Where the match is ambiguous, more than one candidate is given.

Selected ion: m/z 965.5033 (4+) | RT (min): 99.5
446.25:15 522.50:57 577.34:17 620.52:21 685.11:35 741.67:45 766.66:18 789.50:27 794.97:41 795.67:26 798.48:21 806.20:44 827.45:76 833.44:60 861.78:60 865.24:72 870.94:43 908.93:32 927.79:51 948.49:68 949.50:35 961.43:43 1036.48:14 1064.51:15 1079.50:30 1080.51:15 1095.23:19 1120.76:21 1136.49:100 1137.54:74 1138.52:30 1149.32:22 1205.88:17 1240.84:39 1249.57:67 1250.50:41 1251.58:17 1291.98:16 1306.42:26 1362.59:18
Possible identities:
1. RVERLELFPVELEKDSEGLGISIIGMGAGADMGLEK: 90%
Modifications: none; Molecular formula: C168H280N44O55S2; Error: -1.7 ppm; Source protein: Neurabin-2 (Ppp1r9b, Q6R891); Taxon: Mus musculus; Neutral mass: 3857.984 Da; Residues whose order the peaks leave open: R1-F8, P9-V10, K14-G18, G27-D31, G33-K36
Ion assignments: y12+ 1136.49 | y12+ isotope 1137.54 | y10+ 948.49 | y13+ 1249.57 | b22+++ 833.44 | b8++ 522.50 | b15++ or b25+++ 927.79 | b12++ 741.67 | b13++ 806.20 | b23+++ 870.94 | y13+ isotope 1250.50 | b11++ 685.11 | y10+ isotope 949.50 | y11+ 1079.50 | b20++ 1149.32 | b10++ 620.52 | b19++ 1120.76 | b31+++ 1095.23 | y14+ 1362.59 | b20+++ 766.66 | y5+ 577.34 | b21++ 1205.88 | y11+ isotope 1080.51 | b18++ 1064.51 | y4+ 446.25

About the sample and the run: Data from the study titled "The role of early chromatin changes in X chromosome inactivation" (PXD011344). The analysed material came from Mus musculus. Sample conditions: strain: TX1072 female embryonic stem cell line or derived clone; material: embryonic stem cell nuclear extract; extract: anti-FLAG immunoprecipitation, on-bead digest. The digesting enzyme was trypsin. Which instrument and fragmentation? Orbitrap Fusion and HCD. Fragments were measured at unit resolution, so match them within 0.5 m/z.